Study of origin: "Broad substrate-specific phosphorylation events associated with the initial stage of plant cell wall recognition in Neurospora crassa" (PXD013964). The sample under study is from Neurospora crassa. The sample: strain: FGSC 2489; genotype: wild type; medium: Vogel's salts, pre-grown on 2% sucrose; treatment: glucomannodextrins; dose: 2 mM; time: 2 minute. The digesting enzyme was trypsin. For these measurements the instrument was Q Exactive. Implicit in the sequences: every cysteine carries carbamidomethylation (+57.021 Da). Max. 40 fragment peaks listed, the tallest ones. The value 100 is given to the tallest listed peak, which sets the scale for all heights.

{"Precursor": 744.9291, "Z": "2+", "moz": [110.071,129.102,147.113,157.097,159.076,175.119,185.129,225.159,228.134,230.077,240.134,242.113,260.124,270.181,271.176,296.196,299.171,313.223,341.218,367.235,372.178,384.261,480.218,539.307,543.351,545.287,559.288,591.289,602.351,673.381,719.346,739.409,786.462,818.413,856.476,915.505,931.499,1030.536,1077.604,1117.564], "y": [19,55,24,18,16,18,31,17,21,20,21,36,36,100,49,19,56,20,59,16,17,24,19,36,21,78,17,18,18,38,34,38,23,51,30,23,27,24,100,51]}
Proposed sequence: GVIAAPAAVHDQVIK (0.99)
Modifications: none
Calculated monoisotopic mass: 1487.8460 Da
Bond coverage: 7 of 14
Order not shown by the fragments: G1-V2, P6-V9, D11-I14
Identified fragments: 110.07 immonium H, 129.10 a2, 147.11 y1, 157.10 b2, 240.13 internal-AAP, 270.18 b3, 313.22 a4, 341.22 b4, 480.22 internal-VHDQ, 539.31 y10++, 591.29 internal-PAAVHD, 602.35 y5, 739.41 y6, 1077.60 y10